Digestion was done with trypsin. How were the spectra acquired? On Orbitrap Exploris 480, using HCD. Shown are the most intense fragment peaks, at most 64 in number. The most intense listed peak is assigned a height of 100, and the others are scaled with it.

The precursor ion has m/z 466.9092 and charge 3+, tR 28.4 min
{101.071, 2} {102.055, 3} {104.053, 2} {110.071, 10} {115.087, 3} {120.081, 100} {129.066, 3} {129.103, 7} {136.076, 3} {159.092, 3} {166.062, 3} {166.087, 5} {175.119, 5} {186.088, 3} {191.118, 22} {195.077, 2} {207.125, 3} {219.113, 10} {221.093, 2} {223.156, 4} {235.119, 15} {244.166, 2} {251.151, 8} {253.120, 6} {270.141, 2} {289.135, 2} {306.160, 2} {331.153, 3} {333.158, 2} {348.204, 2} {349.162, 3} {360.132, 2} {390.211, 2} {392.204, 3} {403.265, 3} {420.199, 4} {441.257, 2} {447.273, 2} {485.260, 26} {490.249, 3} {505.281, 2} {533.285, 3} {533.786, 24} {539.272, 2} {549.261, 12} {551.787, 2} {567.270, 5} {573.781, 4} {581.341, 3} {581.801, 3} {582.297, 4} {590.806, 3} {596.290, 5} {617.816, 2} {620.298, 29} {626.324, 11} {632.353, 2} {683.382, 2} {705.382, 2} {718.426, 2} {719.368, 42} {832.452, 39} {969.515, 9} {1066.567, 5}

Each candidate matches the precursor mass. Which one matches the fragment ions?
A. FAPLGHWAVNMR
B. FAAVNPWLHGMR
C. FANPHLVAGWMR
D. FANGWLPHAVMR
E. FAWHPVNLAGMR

C
For the b and y ions, the match counts are 6 for A, 5 for B, 16 for C, 9 for D and 5 for E.

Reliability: 0.99
Assignments: 175.12 (y1+ +R) | 306.16 (y2+ +M) | 549.26 (y4+ +GW) | 620.30 (y5+ +A) | 719.37 (y6+ +V) | 832.45 (y7+ +L) | 969.52 (y8+ +H) | 485.26 (y8++) | 1066.57 (y9+ +P) | 533.79 (y9++) | 590.81 (y10++ +N) | 626.32 (y11++ +A) | 219.11 (b2+ +FA) | 333.16 (b3+ +N) | 567.27 (b5+ +PH) | 390.21 (b7++ +LV) | 289.14 (y2-NH3+) | 582.30 (y10-NH3++) | 617.82 (y11-NH3++) | 191.12 (a2+) | 539.27 (a5+) | 101.07 (int. AG-CO) | 129.07 (int. AG) | 186.09 (int. AN) | 207.13 (int. PH-CO) | 223.16 (int. HL-CO) | 235.12 (int. PH) | 251.15 (int. HL) | 348.20 (int. PHL) | 349.16 (int. NPH) | 420.20 (int. ANPH) | 447.27 (int. PHLV) | 104.05 (imm(M)) | 110.07 (imm(H)) | 120.08 (imm(F)) | 159.09 (imm(W))